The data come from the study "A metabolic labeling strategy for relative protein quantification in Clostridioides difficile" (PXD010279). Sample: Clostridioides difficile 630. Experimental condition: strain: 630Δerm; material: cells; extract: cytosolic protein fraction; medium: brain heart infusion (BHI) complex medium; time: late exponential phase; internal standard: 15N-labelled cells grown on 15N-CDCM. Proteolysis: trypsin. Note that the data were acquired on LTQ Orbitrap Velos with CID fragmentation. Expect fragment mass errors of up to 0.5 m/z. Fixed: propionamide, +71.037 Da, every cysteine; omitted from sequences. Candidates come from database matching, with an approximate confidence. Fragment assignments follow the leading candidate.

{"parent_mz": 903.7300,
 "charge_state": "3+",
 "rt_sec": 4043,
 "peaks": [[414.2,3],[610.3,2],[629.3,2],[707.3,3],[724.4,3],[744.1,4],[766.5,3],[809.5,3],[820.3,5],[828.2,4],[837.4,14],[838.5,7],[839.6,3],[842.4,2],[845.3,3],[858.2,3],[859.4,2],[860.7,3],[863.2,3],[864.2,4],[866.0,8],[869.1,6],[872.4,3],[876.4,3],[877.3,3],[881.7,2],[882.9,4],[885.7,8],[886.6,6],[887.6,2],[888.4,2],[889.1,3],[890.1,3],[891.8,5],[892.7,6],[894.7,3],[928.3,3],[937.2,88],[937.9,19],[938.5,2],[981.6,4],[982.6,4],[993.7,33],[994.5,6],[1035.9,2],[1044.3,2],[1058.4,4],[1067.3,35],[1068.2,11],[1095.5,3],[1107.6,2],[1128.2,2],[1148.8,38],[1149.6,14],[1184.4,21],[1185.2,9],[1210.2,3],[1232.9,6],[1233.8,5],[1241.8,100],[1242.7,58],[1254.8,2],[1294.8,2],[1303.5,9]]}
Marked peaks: 629.3 (y5), 1107.6 (y9), 888.4 (y15^2), 937.2 (y16^2), 993.7 (y17^2), 1067.3 (y18^2), 1148.8 (y19^2), 1184.4 (y20^2), 1241.8 (y21^2), 866.0 (y22^3), 414.2 (b4), 724.4 (b6), 837.4 (b7), 707.3 (b6-NH3), 820.3 (b7-NH3), 838.5 (b7 isotope)
Ranked matches: {"NIDAYM(ox)IPSSDNHQSEYVGDYFK": 0.99}
Precursor error: -0.7 ppm | Intensity explained: 58% | Protein match: Peptidase, M24 family (CD630_22610, Q185D0) | Location: 18-40 | Protein's organism: Clostridioides difficile | Precursor neutral mass: 2708.168 Da | Residues whose order the peaks leave open: S9-Q14, S15-V18, G19-K23